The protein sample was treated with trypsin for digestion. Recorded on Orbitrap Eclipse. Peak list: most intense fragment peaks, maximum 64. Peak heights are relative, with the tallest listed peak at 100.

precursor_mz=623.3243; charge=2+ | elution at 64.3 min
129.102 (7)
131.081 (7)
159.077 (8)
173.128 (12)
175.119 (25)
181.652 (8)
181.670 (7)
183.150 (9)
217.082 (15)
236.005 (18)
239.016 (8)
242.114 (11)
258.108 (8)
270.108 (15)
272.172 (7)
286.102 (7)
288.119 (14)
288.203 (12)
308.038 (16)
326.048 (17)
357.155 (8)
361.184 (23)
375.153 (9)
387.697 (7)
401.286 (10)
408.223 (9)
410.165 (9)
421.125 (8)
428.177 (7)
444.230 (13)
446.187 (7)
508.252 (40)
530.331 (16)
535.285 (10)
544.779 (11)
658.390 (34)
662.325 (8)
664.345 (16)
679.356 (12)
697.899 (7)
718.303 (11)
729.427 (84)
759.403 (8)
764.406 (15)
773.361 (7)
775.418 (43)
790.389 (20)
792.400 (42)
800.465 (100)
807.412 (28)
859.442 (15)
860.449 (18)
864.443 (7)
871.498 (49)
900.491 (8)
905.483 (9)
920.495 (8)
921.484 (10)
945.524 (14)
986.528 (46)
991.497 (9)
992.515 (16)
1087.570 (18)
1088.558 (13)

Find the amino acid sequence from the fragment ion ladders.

Precursor record: m/z 623.3243 | charge 2+ | neutral mass 1244.634 Da.

Take water plus a proton (19.018) as the start and read the y series from the C-terminus:
y1 175.119: +156.101 = R
y2 288.203: +113.084 = L/I
y3 401.286: +113.083 = L/I
y4 530.331: +129.045 = E
y5 658.390: +128.059 = Q
y6 729.427: +71.037 = A
y7 800.465: +71.038 = A
y8 871.498: +71.033 = A
y9 986.528: +115.030 = D
y10 1087.570: +101.042 = T
End of the y ladder to MH+: 158.07 = a gap that may be A + S, or G + T (this step gives no order)

b fragments, read from the N-terminus, starting with one proton (1.007):
b2 159.077: +158.070 = a gap that may be A + S, or G + T (this step gives no order)
b4 375.153: +216.076 = a gap that may be D + T, or E + S (this step gives no order)
b5 446.187: +71.034 = A

These steps get as far as <158.070>TDAAAQELLR, leaving the gaps open. L stands for leucine or isoleucine, which have the same mass.

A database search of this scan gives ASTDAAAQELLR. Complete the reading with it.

Gap 158.070 -> AS (158.069)
Peptide mass: 1244.636 Da (calculated).

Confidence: 99%
Fragment matches: y1 (175.119), y2 (288.203), y3 (401.286), y4 (530.331), y5 (658.390), y6 (729.427), y7 (800.465), y8 (871.498), y9 (986.528), y10 (1087.570), b2 (159.077), b4 (375.153), b5 (446.187), y10-H2O^2+ (535.285), b3-H2O (242.114), b5-H2O (428.177), a2 (131.081), int(TD) (217.082), int(QE) (258.108), int(TDA-H2O) (270.108), int(TDA) (288.119)